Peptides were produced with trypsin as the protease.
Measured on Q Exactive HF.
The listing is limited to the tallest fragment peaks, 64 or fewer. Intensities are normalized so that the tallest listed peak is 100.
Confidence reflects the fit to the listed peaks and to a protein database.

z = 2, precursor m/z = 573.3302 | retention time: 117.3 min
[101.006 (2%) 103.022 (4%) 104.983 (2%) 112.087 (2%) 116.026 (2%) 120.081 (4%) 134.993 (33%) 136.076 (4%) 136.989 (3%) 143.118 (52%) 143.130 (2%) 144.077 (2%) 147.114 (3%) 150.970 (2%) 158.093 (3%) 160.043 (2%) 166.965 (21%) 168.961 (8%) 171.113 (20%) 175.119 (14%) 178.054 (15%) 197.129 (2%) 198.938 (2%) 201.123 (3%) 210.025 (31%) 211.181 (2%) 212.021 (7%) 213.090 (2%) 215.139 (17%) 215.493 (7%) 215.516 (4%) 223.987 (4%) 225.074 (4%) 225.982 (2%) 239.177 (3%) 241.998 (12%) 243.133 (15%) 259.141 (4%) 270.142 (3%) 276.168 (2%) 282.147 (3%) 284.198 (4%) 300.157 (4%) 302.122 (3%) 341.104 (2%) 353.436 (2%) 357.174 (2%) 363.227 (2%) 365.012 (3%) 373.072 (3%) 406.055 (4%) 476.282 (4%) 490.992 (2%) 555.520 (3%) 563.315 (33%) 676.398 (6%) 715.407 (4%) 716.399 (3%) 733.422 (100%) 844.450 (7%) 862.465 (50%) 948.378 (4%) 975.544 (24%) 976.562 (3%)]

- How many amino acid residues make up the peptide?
  Peptide length = 11 residues.

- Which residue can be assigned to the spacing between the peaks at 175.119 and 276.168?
  The two peaks differ by 101.049; this matches threonine (T), residue mass 101.048.

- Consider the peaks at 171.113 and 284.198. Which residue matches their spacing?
  The peaks are 113.085 apart, matching leucine or isoleucine (L/I) with residue mass 113.084.

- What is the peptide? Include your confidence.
  GILEGLSSLTR, probability 99%

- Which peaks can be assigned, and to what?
  112.09	R-NH3 immonium
143.12	a2
158.09	y1-NH3
171.11	b2
175.12	y1
197.13	LT-H2O internal
201.12	LS internal
215.14	LT internal
243.13	LE internal
259.14	y2-NH3
276.17	y2
282.15	LEG-H2O internal
284.20	b3
300.16	LEG internal
476.28	y4
563.32	y5
676.40	y6
715.41	y7-H2O
716.40	y7-NH3
733.42	y7
844.45	y8-H2O
862.47	y8
975.54	y9

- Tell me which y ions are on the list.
  y1, y2, y4, y5, y6, y7, y8 and y9.

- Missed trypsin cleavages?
  No missed cleavages.